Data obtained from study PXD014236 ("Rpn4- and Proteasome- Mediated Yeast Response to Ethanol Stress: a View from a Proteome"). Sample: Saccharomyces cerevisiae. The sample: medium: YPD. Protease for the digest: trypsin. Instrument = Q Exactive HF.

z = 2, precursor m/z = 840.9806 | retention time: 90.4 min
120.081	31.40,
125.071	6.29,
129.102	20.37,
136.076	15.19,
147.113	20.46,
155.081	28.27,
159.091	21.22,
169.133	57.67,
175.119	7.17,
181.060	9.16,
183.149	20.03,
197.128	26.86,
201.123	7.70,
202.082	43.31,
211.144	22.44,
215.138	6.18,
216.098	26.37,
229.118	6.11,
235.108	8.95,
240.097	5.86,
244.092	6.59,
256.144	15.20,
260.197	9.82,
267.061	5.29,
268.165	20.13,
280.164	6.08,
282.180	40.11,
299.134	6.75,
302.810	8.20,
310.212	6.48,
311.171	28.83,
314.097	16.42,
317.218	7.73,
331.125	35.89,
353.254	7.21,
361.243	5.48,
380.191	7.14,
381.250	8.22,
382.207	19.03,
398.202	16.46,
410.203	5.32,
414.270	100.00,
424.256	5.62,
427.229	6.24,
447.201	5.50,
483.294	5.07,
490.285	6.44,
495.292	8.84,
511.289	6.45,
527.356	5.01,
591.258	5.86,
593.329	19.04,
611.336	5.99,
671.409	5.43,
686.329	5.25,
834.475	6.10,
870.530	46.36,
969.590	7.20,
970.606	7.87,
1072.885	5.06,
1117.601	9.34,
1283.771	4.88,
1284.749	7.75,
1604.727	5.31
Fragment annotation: y1 +K = 147.113, y2 +L = 260.197, y3 +T = 361.243, y4 +E = 490.285, y8 = 870.530, y9 +V = 969.590, b2 +SN = 202.082, b3 +P = 299.134, b4 +V = 398.202, y1-H2O = 129.102, b4-H2O = 380.191
Plausible peptides:
  SNPVNSLVPIAVETLK | 0.99
Modified residues: none; Elemental formula: C75H129N19O24; Theoretical neutral mass: 1679.9458 Da; Explained intensity: 20%; Cleavages seen: 9 of 15; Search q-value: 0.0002; From protein: Malate dehydrogenase, peroxisomal (MDH3, P32419); Position in protein: 117-132; Taxon: Saccharomyces cerevisiae; Precursor neutral mass: 1679.947 Da; Peptide ends: one end was not made by the enzyme; Residues the ladder does not order: S1-N2, N5-L7, P9-V12